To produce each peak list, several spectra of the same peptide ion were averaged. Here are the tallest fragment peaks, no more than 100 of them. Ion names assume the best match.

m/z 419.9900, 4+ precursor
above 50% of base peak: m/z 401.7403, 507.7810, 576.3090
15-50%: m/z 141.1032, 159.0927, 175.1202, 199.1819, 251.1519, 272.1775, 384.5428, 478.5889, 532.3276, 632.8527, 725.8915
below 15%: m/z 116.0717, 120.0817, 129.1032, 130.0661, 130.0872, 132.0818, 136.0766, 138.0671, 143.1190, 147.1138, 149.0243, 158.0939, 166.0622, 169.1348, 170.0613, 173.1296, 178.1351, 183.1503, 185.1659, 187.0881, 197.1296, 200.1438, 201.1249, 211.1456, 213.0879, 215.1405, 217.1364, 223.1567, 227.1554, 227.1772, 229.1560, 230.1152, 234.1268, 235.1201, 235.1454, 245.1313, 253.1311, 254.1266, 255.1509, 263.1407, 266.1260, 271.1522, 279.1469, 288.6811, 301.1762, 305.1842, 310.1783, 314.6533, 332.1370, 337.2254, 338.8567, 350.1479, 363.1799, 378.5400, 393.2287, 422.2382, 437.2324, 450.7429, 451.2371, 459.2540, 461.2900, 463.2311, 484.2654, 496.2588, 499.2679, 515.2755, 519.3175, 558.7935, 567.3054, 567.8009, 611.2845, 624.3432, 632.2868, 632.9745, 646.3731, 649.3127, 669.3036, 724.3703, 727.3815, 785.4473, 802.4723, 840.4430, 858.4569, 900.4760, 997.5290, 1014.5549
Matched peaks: 120.0817 [Imm-F], 158.0939 [y1-NH3], 159.0927 [Imm-W], 175.1202 [y1], 199.1819 [a2], 213.0879 [internal PD], 217.1364 [internal PF-CO], 223.1567 [internal IH-CO], 227.1772 [b2], 235.1201 [internal HP], 245.1313 [internal PF], 251.1519 [internal IH], 271.1522 [internal NR], 338.8567 [y8 3+], 350.1479 [internal HPD], 384.5428 [y9 3+], 393.2287 [y6-NH3 2+], 401.7403 [y6 2+], 422.2382 [y10 3+], 437.2324 [internal WIH], 450.7429 [y7-NH3 2+], 451.2371 [y7-NH3 2+ isotope], 459.2540 [y7 2+], 463.2311 [internal IHPD], 484.2654 [y11 3+], 499.2679 [y8-NH3 2+], 507.7810 [y8 2+], 515.2755 [internal NRPF], 532.3276 [y4], 567.3054 [y9-H2O 2+], 567.8009 [y9-NH3 2+], 576.3090 [y9 2+], 624.3432 [y10-NH3 2+], 632.8527 [y10 2+], 725.8915 [y11 2+], 785.4473 [y6-NH3], 802.4723 [y6], 900.4760 [y7-NH3], 997.5290 [y8-NH3], 1014.5549 [y8]
Sequence: IIWIHPDNRPFLR
Conf.: high
Modifications: none
Calculated mass: 1675.9311 Da
Share of listed intensity explained: 65%
Bonds covered: 8 of 12

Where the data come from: Sample: Escherichia coli. Fragmentation was carried out by HCD.